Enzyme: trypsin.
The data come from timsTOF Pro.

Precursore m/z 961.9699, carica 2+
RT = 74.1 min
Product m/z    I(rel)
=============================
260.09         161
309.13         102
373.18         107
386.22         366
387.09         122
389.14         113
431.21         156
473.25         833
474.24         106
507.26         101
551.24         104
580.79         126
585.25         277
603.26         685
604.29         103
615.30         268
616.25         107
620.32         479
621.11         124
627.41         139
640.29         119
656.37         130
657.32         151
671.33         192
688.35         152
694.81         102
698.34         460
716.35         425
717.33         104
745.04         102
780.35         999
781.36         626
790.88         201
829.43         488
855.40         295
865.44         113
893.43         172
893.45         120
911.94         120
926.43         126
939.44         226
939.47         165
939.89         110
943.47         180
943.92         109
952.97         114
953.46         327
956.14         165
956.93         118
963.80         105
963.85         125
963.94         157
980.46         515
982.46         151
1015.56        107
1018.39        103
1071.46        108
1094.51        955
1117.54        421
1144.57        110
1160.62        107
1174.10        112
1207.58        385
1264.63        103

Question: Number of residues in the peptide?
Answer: A total of 17 residues.

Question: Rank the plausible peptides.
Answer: TLESGDIINSLC[Carbamidomethyl]FSPNR [confident, 99%]

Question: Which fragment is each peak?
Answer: 386.22: y3; 431.21: b4; 473.25: y4; 585.25: b6-18; 603.26: b6; 604.29: y10^2; 620.32: y5; 688.35: a7; 698.34: b7-18; 716.35: b7; 780.35: y6; 829.43: b8; 893.43: y7; 943.47: b9; 952.97: prec-18^2; 953.46: prec-17^2; 980.46: y8; 1094.51: y9; 1207.58: y10

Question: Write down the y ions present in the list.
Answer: y3, y4, y5, y6, y7, y8, y9 and y10.

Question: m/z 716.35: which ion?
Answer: Assignment for m/z 716.35: b7, i.e. the first 7 residues (TLESGDI), charge 1+.

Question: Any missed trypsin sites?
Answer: Count: 0.